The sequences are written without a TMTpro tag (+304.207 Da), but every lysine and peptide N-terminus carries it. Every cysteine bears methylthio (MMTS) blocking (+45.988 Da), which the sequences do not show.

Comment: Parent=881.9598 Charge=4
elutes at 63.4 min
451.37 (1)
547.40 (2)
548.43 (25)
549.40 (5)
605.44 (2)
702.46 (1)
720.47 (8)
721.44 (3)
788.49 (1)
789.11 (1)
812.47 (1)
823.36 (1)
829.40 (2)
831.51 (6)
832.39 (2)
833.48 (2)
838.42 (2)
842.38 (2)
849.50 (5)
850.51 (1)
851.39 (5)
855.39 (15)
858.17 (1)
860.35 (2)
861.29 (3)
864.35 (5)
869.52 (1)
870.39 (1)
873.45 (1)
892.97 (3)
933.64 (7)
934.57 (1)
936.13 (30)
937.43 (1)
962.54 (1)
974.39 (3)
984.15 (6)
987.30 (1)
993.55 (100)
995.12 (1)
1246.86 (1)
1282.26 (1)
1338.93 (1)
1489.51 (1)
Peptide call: THTDSSEKELEPEAAEEALEN(+0.98)GPK (firm)
Molecular formula: C132[13C]21H245N31[15N]6O56
Matched intensity: 77%
Bond coverage: 5 of 23
Taxon: Homo sapiens
Observed mass: 3523.810 Da
Fragment annotation: 993.55 -> b22+++; 936.13 -> b20+++; 548.43 -> y2+; 855.39 -> b18+++; 720.47 -> y4+; 831.51 -> y5-H2O+; 549.40 -> y2+ isotope; 849.50 -> y5+; 892.97 -> b19+++; 974.39 -> b21+++; 721.44 -> y4+ isotope; 832.39 -> y5-H2O+ isotope; 850.51 -> y5+ isotope

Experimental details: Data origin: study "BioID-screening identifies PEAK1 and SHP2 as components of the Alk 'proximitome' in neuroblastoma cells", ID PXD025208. Derived from Homo sapiens. The protease here was trypsin. Instrument: Orbitrap Fusion Lumos, CID. MS2 resolution: low (0.5 m/z tolerance).